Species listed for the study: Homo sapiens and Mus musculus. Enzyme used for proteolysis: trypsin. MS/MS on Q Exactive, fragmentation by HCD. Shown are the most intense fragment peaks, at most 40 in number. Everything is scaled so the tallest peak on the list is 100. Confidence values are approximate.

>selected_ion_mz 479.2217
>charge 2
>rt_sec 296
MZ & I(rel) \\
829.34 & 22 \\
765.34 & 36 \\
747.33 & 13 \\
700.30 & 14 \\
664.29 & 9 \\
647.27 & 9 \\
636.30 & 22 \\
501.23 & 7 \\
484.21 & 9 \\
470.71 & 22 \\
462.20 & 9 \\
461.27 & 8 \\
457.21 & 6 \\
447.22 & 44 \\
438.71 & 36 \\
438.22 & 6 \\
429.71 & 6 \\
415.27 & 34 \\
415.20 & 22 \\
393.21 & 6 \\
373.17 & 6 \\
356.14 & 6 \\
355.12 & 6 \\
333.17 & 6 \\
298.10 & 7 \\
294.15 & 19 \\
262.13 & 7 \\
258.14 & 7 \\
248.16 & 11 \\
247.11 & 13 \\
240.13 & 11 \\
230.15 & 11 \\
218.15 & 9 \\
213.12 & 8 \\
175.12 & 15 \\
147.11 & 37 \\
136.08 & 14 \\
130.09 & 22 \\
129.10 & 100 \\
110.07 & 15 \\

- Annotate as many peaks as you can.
  129.10 y1-H2O
130.09 y1-NH3
136.08 Y immonium
147.11 y1
230.15 a2
240.13 b2-H2O
258.14 b2
294.15 y2
356.14 b3-NH3
373.17 b3
393.21 y3-CH4SO
447.22 prec-CH4SO++
457.21 y3
470.71 prec-NH3++
484.21 b4-NH3
501.23 b4
636.30 a5
647.27 b5-NH3
664.29 b5
700.30 y5
747.33 b6-CH4SO
765.34 y6-CH4SO
829.34 y6

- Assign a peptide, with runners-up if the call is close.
  KEDQYM[Oxidation]K
Estimated confidence: 0.99

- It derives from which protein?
  Biliverdin reductase A (BLVRA, P53004, Homo sapiens), residues 194 to 200 (other genes whose proteins hold it: 1).

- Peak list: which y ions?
  y1, y2, y3, y5 and y6.

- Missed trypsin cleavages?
  1; cleavage was missed after K1.

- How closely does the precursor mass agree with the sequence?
  From the calculated m/z, 479.2209, an error of +1.6 ppm follows.